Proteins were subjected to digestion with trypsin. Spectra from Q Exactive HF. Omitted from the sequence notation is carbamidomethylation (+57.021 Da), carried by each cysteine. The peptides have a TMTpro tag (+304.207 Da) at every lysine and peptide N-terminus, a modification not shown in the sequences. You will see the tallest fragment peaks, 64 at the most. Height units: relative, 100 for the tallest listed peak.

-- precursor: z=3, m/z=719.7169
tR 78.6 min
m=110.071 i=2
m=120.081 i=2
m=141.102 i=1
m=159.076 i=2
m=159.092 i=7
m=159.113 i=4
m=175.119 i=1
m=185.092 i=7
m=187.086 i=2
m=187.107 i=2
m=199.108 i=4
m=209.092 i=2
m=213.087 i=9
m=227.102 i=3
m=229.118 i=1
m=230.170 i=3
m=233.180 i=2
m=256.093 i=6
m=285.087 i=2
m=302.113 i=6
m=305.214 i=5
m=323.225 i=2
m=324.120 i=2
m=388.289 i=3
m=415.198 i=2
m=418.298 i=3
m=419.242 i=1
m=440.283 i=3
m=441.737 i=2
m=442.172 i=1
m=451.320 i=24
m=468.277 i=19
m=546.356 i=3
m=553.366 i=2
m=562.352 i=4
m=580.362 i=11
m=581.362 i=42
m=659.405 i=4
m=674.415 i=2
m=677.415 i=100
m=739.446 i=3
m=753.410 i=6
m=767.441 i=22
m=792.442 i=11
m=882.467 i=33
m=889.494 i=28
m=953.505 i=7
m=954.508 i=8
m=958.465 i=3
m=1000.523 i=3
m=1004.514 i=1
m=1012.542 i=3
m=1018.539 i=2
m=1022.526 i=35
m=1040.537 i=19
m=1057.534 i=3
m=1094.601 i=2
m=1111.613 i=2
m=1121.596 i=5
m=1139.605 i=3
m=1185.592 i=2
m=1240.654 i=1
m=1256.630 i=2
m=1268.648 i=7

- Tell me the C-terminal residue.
  It is lysine (K).

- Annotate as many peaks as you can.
  451.320 y1 +K, 580.362 y2 +E, 677.415 y3 +P, 792.442 y4 +D, 889.494 y5 +P, 1018.539 y6 +E, 468.277 b1 +Y, 581.362 b2 +L, 767.441 b3 +W, 882.467 b4 +D, 953.505 b5 +A, 1040.537 b6 +S, 1139.605 b7 +V, 1268.648 b8 +E, 562.352 y2-18, 659.405 y3-18, 1000.523 y6-18, 1022.526 b6-18, 1121.596 b7-18, 440.283 a1, 553.366 a2, 739.446 a3, 1012.542 a6, 1111.613 a7, 1240.654 a8, 159.076 int(AS), 159.113 int(SV-28), 185.092 int(PD-28), 187.107 int(SV), 199.108 int(EP-28), 209.092 int(EP-18), 213.087 int(PD), 227.102 int(EP), 229.118 int(VE), 302.113 int(WD), 415.198 int(LWD), 159.092 imm. W, 305.214 intact tag, 954.508 b5 13C

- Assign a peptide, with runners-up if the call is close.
  YLWDASVEPDPEK (confidence 99%)

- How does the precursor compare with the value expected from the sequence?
  Theory gives m/z 719.7168; the error is then +0.1 ppm.